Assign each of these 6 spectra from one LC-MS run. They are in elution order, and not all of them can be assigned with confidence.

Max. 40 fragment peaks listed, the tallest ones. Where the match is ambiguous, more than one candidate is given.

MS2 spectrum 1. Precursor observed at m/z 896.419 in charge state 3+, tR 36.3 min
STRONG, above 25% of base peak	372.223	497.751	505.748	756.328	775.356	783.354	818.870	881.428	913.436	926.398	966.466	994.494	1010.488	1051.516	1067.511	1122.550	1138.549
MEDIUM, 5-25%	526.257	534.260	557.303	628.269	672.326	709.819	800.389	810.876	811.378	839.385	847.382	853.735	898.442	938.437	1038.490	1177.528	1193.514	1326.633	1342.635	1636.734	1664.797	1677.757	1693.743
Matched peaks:
* 372.223 = y4
* 557.303 = y6
* 672.326 = y7
* 800.389 = y9
* 994.494 = y11
* 497.751 = y11(2+)
* 1051.516 = y12
* 526.257 = y12(2+)
* 1122.550 = y13
* 1326.633 = y15
* 1664.797 = y19
* 881.428 = y20(2+)
* 966.466 = y22(2+)
* 853.735 = y28(3+)
* 756.328 = b8
* 926.398 = b10
* 1193.514 = b13
* 709.819 = b16(2+)
* 783.354 = b17(2+)
* 1636.734 = b18
* 818.870 = b18(2+)
* 1693.743 = b19
* 847.382 = b19(2+)
* 628.269 = int P(ox)GDRGE
Sequence: GAP(ox)GDRGEP(ox)GPP(ox)GPAGFAGPPGADGQPGAK
ID confidence: unlikely
Close rivals: GAP(ox)GDRGEP(ox)GPPGPAGFAGPP(ox)GADGQPGAK - unlikely
The site of the modification is ambiguous.

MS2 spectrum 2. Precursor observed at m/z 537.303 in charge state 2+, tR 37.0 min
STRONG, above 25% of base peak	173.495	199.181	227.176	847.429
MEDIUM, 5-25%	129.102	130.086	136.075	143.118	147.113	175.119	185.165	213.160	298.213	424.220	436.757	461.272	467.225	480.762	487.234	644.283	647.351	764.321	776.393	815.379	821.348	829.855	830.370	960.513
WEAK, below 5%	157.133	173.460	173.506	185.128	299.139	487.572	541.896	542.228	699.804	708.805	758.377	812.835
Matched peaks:
* 147.113 = y1
* 461.272 = y3
* 647.351 = y4
* 776.393 = y5
* 847.429 = y6
* 424.220 = y6(2+)
* 960.513 = y7
* 480.762 = y7(2+)
* 227.176 = b2
* 298.213 = b3
* 129.102 = y1-18
* 130.086 = y1-17
* 758.377 = y5-18
* 199.181 = a2
* 157.133 = int LA-28
* 185.128 = int LA
Sequence: ILAEWK(cm)QK
ID confidence: likely

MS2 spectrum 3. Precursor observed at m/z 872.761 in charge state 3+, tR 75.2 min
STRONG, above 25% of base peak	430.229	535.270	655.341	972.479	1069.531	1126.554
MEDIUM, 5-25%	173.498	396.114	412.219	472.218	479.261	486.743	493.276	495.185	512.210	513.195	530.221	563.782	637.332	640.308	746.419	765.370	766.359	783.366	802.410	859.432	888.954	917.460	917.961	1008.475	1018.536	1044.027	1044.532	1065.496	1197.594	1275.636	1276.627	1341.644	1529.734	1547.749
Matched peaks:
* 430.229 = y4
* 655.341 = y7
* 802.410 = y8
* 859.432 = y9
* 972.479 = y10
* 486.743 = y10(2+)
* 1069.531 = y11
* 535.270 = y11(2+)
* 1126.554 = y12
* 563.782 = y12(2+)
* 1197.594 = y13
* 1341.644 = y15
* 888.954 = y20(2+)
* 917.460 = y21(2+)
* 1044.027 = y24(2+)
* 530.221 = b6
* 783.366 = b9
* 1008.475 = b12
* 1065.496 = b13
* 1275.636 = b15
* 1547.749 = b19
* 412.219 = y4-18
* 512.210 = b6-18
* 513.195 = b6-17
* 1529.734 = b19-18
* 472.218 = int P(ox)GFPG
* 479.261 = int PVGPAG
* 493.276 = int PAGPIG
* 917.961 = y21(2+) 13C
* 1044.532 = y24(2+) 13C
Sequence: GNDGSVGPVGPAGPIGSAGPP(ox)GFPGAP(ox)GP(ox)K
ID confidence: possible

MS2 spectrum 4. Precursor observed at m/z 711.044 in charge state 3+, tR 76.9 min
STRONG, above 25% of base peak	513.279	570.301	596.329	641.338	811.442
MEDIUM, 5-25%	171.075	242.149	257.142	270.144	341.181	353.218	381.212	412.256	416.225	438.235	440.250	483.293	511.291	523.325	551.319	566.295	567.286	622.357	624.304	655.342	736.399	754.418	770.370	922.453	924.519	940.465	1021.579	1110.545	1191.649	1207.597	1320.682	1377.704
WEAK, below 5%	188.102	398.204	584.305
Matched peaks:
* 416.225 = y4
* 513.279 = y5
* 257.142 = y5(2+)
* 570.301 = y6
* 641.338 = y7
* 924.519 = y10
* 1021.579 = y11
* 1191.649 = y13
* 596.329 = y13(2+)
* 341.181 = b4
* 440.250 = b5
* 511.291 = b6
* 655.342 = b8
* 1110.545 = b13
* 1207.597 = b14
* 1320.682 = b15
* 1377.704 = b16
* 736.399 = b9-18
* 412.256 = a5
* 483.293 = a6
* 171.075 = int P(ox)G
* 242.149 = int GIA
* 270.144 = int P(ox)GV
* 381.212 = int P(ox)GPL
* 398.204 = int P(ox)GVAG
* 438.235 = int P(ox)GPLG
* 551.319 = int P(ox)GPLGI
Sequence: GLP(ox)GVAGSVGEP(ox)GPLGIAGPP(ox)GAR
ID confidence: likely

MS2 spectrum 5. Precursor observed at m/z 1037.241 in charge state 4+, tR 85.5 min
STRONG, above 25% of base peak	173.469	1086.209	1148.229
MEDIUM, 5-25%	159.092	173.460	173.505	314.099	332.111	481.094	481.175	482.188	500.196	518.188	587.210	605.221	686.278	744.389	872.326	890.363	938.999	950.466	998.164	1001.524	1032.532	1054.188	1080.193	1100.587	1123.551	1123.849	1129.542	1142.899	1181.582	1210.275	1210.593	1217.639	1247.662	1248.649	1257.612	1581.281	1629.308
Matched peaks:
* 744.389 = y7
* 1001.524 = y9
* 1100.587 = y10
* 1247.662 = y11
* 938.999 = y17(2+)
* 1086.209 = y30(3+)
* 1148.229 = y32(3+)
* 1210.275 = y34(3+)
* 332.111 = b3
* 518.188 = b4
* 605.221 = b5
* 890.363 = b8
* 314.099 = b3-18
* 587.210 = b5-18
* 686.278 = b6-18
* 872.326 = b8-18
* 159.092 = imm. W
Sequence: DSEWSVGEPPAGEEQDKQNAN(deam)SQLSTLFVEKPQSGEVK
ID confidence: possible
Close rivals: DSEWSVGEPPAGEEQDKQN(deam)ANSQLSTLFVEKPQSGEVK - unlikely
The site of the modification is ambiguous.

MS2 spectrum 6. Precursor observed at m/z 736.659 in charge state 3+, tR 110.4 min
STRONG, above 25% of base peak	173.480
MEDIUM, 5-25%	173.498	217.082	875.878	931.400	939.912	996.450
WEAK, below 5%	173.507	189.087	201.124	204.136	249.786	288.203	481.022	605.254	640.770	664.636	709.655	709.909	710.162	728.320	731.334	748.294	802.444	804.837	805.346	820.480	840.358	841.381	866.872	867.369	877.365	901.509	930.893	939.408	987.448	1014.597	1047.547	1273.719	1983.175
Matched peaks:
* 204.136 = y2
* 728.320 = y6
* 748.294 = y13(2+)
* 804.837 = y14(2+)
* 840.358 = y15(2+)
* 875.878 = y16(2+)
* 939.912 = y17(2+)
* 996.450 = y18(2+)
* 664.636 = y18(3+)
* 217.082 = b2
* 866.872 = y16-18(2+)
* 867.369 = y16-17(2+)
* 930.893 = y17-18(2+)
* 931.400 = y17-17(2+)
* 987.448 = y18-18(2+)
* 189.087 = a2
* 805.346 = y14(2+) 13C
Sequence: SEIQAALEEAEASLEHEEGK, carrying a calcium ion in place of two protons (+37.947 Da) at an undetermined site
ID confidence: unlikely
Close rivals: SELQAALEEAEASLEHEEGK with a calcium ion in place of two protons (+37.947 Da) (unlocalised) - unlikely
These differ only by I and L, which have the same mass.

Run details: The biological material was derived from Sus scrofa. Sample details: material: vocal fold; treatment: native (not decellularized). For digestion, trypsin was used. Acquisition was done on Orbitrap Fusion.